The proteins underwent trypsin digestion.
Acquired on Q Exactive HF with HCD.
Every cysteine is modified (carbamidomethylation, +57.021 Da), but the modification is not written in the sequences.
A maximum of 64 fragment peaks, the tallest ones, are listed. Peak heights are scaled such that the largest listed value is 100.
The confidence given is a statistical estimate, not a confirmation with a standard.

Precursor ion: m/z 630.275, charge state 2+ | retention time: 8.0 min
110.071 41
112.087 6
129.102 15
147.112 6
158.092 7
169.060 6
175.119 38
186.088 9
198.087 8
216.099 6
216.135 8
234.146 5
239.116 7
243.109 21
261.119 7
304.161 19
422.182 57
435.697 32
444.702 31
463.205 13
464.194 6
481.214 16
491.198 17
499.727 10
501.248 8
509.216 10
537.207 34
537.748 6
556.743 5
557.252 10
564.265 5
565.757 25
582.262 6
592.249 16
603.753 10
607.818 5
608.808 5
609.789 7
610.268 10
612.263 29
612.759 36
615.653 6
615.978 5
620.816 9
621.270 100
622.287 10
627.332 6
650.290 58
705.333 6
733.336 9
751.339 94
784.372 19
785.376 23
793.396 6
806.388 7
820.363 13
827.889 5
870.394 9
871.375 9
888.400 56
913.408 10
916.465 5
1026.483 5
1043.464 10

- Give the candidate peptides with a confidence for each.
  #1 EGGQHTLDSCR (confidence 99%)

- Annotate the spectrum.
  {"110.071": "immonium H", "112.087": "immonium R-NH3", "158.092": "y1-NH3", "169.060": "b2-H2O", "175.119": "y1", "186.088": "int GQ", "216.099": "a3", "239.116": "int HT", "243.109": "int GGQ", "422.182": "y3", "435.697": "y7-H2O++", "444.702": "y7++", "463.205": "b9++", "481.214": "a5", "491.198": "b5-H2O", "499.727": "y8-H2O++", "509.216": "b5", "537.207": "y4", "556.743": "y10-H2O++", "565.757": "y10++", "592.249": "b6-H2O", "621.270": "precursor-H2O++", "650.290": "y5", "705.333": "b7-H2O", "733.336": "y6-H2O", "751.339": "y6", "820.363": "b8-H2O", "870.394": "y7-H2O", "871.375": "y7-NH3", "888.400": "y7"}